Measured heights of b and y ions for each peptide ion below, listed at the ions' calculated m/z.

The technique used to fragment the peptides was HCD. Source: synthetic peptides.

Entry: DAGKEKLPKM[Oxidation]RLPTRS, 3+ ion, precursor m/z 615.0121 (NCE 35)
106.050 ... 98 = y1
187.071 ... 58 = b2
244.093 ... 28 = b3
315.166 ... 16 = b6++
363.199 ... 6 = y3
372.188 ... 19 = b4
460.251 ... 24 = y4
501.230 ... 40 = b5
551.313 ... 65 = y9++
573.336 ... 19 = y5
607.856 ... 45 = y10++
629.325 ... 19 = b6
736.424 ... 100 = y12++
742.409 ... 28 = b7
828.983 ... 20 = y14++

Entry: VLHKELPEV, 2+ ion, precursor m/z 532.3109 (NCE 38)
118.086 ... 81 = y1
213.160 ... 28 = b2
247.129 ... 19 = y2
344.182 ... 100 = y3
350.219 ... 81 = b3
409.250 ... 22 = b7++
426.235 ... 25 = y7++
473.771 ... 11 = b8++
478.314 ... 32 = b4
607.356 ... 91 = b5
714.403 ... 27 = y6
720.440 ... 64 = b6
817.493 ... 9 = b7
851.462 ... 31 = y7
946.536 ... 13 = b8

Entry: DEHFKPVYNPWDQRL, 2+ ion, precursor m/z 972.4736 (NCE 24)
382.136 ... 24 = b3
416.262 ... 43 = y3
529.204 ... 33 = b4
657.299 ... 38 = b5
814.421 ... 8 = y6
850.439 ... 22 = y13++
914.960 ... 25 = y14++
928.464 ... 7 = y7
1091.527 ... 7 = y8
1130.526 ... 8 = b9
1287.648 ... 100 = y10
1415.743 ... 20 = y11
1528.686 ... 19 = b12
1562.811 ... 8 = y12

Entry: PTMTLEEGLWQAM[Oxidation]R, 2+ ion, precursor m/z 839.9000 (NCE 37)
175.119 ... 35 = y1
199.108 ... 100 = b2
322.154 ... 3 = y2
330.148 ... 22 = b3
393.191 ... 10 = y3
431.196 ... 29 = b4
521.250 ... 12 = y4
544.280 ... 8 = b5
673.323 ... 3 = b6
707.329 ... 11 = y5
820.413 ... 7 = y6
859.387 ... 2 = b8
877.435 ... 19 = y7
1006.477 ... 12 = y8
1135.520 ... 15 = y9
1248.604 ... 4 = y10
1349.652 ... 7 = y11
1581.740 ... 2 = y13

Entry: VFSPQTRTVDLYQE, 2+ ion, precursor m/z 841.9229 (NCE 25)
148.060 ... 6 = y1
247.144 ... 53 = b2
276.119 ... 92 = y2
334.176 ... 28 = b3
439.182 ... 47 = y3
508.780 ... 1 = b9++
552.266 ... 6 = y4
559.287 ... 5 = b5
566.293 ... 21 = b10++
622.835 ... 24 = b11++
660.335 ... 1 = b6
675.338 ... 40 = y11++
704.367 ... 13 = b12++
718.854 ... 16 = y12++
766.362 ... 2 = y6
768.396 ... 10 = b13++
792.389 ... 2 = y13++
816.436 ... 8 = b7
917.484 ... 8 = b8
1016.552 ... 32 = b9
1023.511 ... 6 = y8
1124.558 ... 7 = y9
1131.579 ... 58 = b10
1244.663 ... 91 = b11
1252.617 ... 4 = y10
1349.670 ... 33 = y11
1407.727 ... 100 = b12
1436.702 ... 28 = y12
1535.785 ... 2 = b13
1583.770 ... 1 = y13

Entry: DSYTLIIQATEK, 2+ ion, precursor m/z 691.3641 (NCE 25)
147.113 ... 4 = y1
203.066 ... 7 = b2
276.155 ... 5 = y2
366.130 ... 11 = b3
377.203 ... 13 = y3
401.737 ... 1 = y7++
448.240 ... 18 = y4
458.279 ... 1 = y8++
467.177 ... 28 = b4
508.803 ... 2 = y9++
576.299 ... 31 = y5
580.261 ... 20 = b5
590.335 ... 7 = y10++
633.851 ... 1 = y11++
689.383 ... 87 = y6
693.345 ... 16 = b6
802.467 ... 100 = y7
806.429 ... 4 = b7
915.551 ... 49 = y8
934.488 ... 1 = b8
1005.525 ... 2 = b9
1016.599 ... 41 = y9
1106.573 ... 1 = b10
1179.662 ... 5 = y10

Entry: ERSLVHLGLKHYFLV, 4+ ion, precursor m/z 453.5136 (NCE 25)
118.086 ... 29 = y1
231.170 ... 4 = y2
361.701 ... 19 = b6++
409.573 ... 1 = y10+++
418.243 ... 10 = b7++
424.251 ... 4 = b11+++
446.754 ... 4 = b8++
478.605 ... 9 = b12+++
486.267 ... 3 = b4
503.296 ... 2 = b9++
527.628 ... 62 = b13+++
541.302 ... 12 = y4
545.326 ... 2 = y9++
565.323 ... 100 = b14+++
585.336 ... 10 = b5
717.404 ... 2 = b12++
722.394 ... 5 = b6
790.938 ... 5 = b13++

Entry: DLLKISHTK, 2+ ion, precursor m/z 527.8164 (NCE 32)
147.113 ... 28 = y1
229.118 ... 100 = b2
248.160 ... 43 = y2
342.202 ... 17 = b3
357.219 ... 21 = y6++
385.219 ... 16 = y3
404.240 ... 14 = b7++
413.761 ... 52 = y7++
454.764 ... 19 = b8++
470.297 ... 31 = b4
470.303 ... 31 = y8++
472.251 ... 41 = y4
583.381 ... 13 = b5
585.336 ... 85 = y5
670.413 ... 7 = b6
713.430 ... 87 = y6
807.472 ... 14 = b7
826.515 ... 44 = y7
908.520 ... 10 = b8

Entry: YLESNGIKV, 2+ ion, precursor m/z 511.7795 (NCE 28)
118.086 ... 2 = y1
246.181 ... 18 = y2
277.155 ... 28 = b2
359.265 ... 1 = y3
406.197 ... 3 = b3
416.287 ... 3 = y4
430.248 ... 2 = y8++
493.229 ... 1 = b4
530.330 ... 4 = y5
617.362 ... 22 = y6
664.294 ... 2 = b6
746.404 ... 100 = y7
777.378 ... 1 = b7
859.488 ... 30 = y8